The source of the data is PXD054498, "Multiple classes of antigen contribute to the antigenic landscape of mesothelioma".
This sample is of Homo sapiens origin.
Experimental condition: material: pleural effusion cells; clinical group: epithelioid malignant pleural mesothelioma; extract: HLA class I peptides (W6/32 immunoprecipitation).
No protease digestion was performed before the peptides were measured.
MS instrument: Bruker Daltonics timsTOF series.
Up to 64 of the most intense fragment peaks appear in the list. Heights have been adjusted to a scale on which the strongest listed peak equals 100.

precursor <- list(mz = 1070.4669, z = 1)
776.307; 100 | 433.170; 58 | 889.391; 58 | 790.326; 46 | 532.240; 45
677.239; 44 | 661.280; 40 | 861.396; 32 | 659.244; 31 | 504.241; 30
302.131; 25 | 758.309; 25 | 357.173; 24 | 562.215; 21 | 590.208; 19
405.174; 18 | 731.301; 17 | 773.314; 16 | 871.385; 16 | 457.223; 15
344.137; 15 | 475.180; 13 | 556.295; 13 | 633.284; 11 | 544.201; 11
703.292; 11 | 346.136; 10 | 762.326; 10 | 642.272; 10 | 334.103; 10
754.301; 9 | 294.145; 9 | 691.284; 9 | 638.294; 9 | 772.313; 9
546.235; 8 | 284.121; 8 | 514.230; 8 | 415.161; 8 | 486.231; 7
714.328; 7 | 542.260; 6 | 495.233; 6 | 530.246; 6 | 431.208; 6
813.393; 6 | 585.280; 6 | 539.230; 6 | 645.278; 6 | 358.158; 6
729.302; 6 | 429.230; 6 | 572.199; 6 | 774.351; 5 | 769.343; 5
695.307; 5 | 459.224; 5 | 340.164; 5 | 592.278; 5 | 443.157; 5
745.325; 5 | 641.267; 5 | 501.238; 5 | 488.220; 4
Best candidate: VSDMVEDLY
How sure: 99%
Next best: nothing close
Elemental formula: C46H71N9O18S; Monoisotopic mass: 1069.4638 Da
Matched peaks:
ion	m/z
y4	539.230
y5	638.294
y6	769.343
b3	302.131
b4	433.170
b5	532.240
b6	661.280
b7	776.307
b8	889.391
b4-H2O	415.161
b5-H2O	514.230
b8-H2O	871.385
a4	405.174
a5	504.241
a6	633.284
a8	861.396
int SDM	334.103
int VED	344.137
int DMV	346.136
int EDL	358.158
int VEDL	457.223
int DMVE	475.180